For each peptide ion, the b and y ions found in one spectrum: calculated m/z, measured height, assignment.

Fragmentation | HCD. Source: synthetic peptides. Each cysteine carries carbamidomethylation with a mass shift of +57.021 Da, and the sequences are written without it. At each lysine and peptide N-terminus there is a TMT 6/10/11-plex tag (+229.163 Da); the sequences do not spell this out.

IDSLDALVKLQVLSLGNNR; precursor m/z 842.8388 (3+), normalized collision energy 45
175.119 25 "y1",
289.162 5 "y2",
343.254 23 "b1",
403.205 3 "y3",
458.281 53 "b2",
460.226 11 "y4",
545.313 25 "b3",
573.310 7 "y5",
658.397 12 "b4",
660.342 15 "y6",
707.440 22 "b9++",
735.951 3 "y11++",
763.982 8 "b10++",
773.426 100 "y7",
785.486 2 "y12++",
828.011 14 "b11++",
842.028 2 "y13++",
844.461 50 "b6",
872.495 14 "y8",
877.546 7 "y14++",
934.087 2 "b13++",
957.545 32 "b7",
1000.553 13 "y9",
1035.118 1 "y17++",
1056.614 15 "b8",
1113.637 18 "y10",
1413.872 3 "b9",
1470.895 6 "y11",
1569.964 3 "y12",
1683.048 1 "y13"

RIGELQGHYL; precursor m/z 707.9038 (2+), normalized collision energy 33
295.165 7 "y2",
386.271 5 "b1",
432.224 6 "y3",
463.785 5 "b6++",
489.246 4 "y4",
492.295 12 "b7++",
560.825 100 "b8++",
617.304 1 "y5",
642.357 39 "b9++",
685.419 8 "b4",
730.388 2 "y6",
798.503 3 "b5",
916.452 2 "y8",
926.562 8 "b6",
983.584 17 "b7",
1120.642 5 "b8"

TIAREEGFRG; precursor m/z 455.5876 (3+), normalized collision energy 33
331.218 13 "b1",
336.224 22 "b4++",
379.209 4 "y3",
400.745 9 "b5++",
436.230 100 "y4",
444.302 39 "b2",
461.230 4 "y8++",
465.266 22 "b6++",
493.777 26 "b7++",
515.339 22 "b3",
517.773 4 "y9++",
565.273 26 "y5",
567.311 26 "b8++",
694.315 26 "y6"

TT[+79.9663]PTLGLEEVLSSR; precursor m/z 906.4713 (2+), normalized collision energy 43
175.119 68 "y1",
262.151 22 "y2",
331.218 62 "b1",
349.183 21 "y3",
462.267 27 "y4",
512.232 10 "b2",
561.336 56 "y5",
690.378 42 "y6",
819.421 9 "y7",
880.438 7 "b6",
932.505 7 "y8",
989.526 32 "y9",
1102.610 17 "y10",
1203.658 10 "y11",
1300.711 100 "y12"

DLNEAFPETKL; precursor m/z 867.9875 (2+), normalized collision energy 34
345.197 81 "b1",
408.755 1 "y5++",
458.281 27 "b2",
489.360 20 "y2",
572.324 34 "b3",
590.407 33 "y3",
701.367 65 "b4",
719.450 5 "y4",
772.404 77 "b5",
802.440 14 "b10++",
816.503 100 "y5",
919.472 52 "b6",
963.571 22 "y6",
1016.525 2 "b7",
1034.608 13 "y7",
1145.568 7 "b8",
1163.651 5 "y8",
1246.615 2 "b9",
1277.694 5 "y9",
1390.778 4 "y10"

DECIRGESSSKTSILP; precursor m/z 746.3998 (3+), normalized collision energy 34
116.071 100 "y1",
229.155 34 "y2",
345.197 56 "b1",
452.231 28 "b5++",
474.240 16 "b2",
545.263 31 "b7++",
588.779 3 "b8++",
634.270 25 "b3",
675.812 3 "b10++",
745.922 100 "y12++",
747.354 16 "b4",
882.480 6 "y14++",
903.456 3 "b5",
904.964 9 "b12++",
947.001 19 "y15++",
948.480 31 "b13++",
1005.022 31 "b14++",
1061.564 25 "b15++",
1334.736 3 "y11"

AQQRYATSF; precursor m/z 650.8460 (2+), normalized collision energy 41
166.086 45 "y1",
253.118 50 "y2",
301.207 69 "b1",
354.166 6 "y3",
357.216 53 "b4++",
429.266 100 "b2",
438.748 11 "b5++",
474.267 17 "b6++",
524.790 12 "b7++",
557.324 56 "b3",
568.307 19 "b8++",
713.426 6 "b4",
744.367 14 "y6",
872.426 11 "y7",
947.526 3 "b6",
1000.485 39 "y8"